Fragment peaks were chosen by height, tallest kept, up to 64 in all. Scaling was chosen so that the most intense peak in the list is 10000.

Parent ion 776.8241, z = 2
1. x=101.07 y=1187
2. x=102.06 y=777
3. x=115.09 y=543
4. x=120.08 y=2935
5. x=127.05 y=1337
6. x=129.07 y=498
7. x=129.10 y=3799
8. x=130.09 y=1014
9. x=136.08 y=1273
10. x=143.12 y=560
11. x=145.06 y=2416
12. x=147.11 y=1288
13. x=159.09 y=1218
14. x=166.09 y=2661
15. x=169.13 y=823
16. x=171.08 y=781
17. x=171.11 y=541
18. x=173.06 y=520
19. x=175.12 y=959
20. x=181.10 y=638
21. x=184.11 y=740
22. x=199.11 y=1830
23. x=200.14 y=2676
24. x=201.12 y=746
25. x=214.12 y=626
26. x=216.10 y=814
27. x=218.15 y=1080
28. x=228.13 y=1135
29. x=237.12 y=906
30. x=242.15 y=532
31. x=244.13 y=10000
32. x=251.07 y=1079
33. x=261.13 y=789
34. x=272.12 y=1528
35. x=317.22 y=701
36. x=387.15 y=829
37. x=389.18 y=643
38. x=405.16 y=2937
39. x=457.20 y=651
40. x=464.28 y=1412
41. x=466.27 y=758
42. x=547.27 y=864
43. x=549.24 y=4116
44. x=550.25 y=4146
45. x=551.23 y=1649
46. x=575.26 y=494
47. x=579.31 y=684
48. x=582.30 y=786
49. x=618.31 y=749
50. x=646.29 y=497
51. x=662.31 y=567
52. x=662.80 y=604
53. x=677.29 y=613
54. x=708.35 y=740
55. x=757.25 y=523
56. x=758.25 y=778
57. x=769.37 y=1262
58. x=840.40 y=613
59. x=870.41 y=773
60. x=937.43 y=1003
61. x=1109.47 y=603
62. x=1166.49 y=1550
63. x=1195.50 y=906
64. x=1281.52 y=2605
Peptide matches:
* [Carbamidomethyl]-DVDGGDNDEDFGLK (prob. 0.80)
* D[Carbamidomethyl]VDGGDNDEDFGLK (prob. 0.10)
Same sequence; the site is what is uncertain.
Protein match: PSII 6.1 kDa protein (D9Q98_000588, A0A9D4TYN7)
Position in protein: 103-116
Organism: Chlorella vulgaris
Observed mass: 1551.634 Da
What each peak is (first sequence): {"y_1+ +K": 147.11, "y_3+ +GL": 317.22, "y_4+ +F": 464.28, "y_5+ +D": 579.31, "y_6+ +E": 708.35, "y_8+ +ND": 937.43, "y_10+ +GD": 1109.47, "y_11+ +G": 1166.49, "y_12+ +D": 1281.52, "b_1+ +[Carbamidomethyl]-D": 173.06, "b_2+ +V": 272.12, "b_3+ +D": 387.15, "y_1-H2O+": 129.10, "y_1-NH3+": 130.09, "a_1+": 145.06, "a_2+": 244.13, "Imm-E": 102.06, "Imm-F": 120.08}

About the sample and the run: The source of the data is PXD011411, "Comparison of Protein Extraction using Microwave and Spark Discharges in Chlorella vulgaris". Sampled organism(s): Chlorella vulgaris. Recorded for this sample: material: whole cells; treatment: spark discharge; extract: pellet; time: directly processed. Protein digestion was performed with trypsin. MS instrument: Q Exactive | fragmentation: HCD.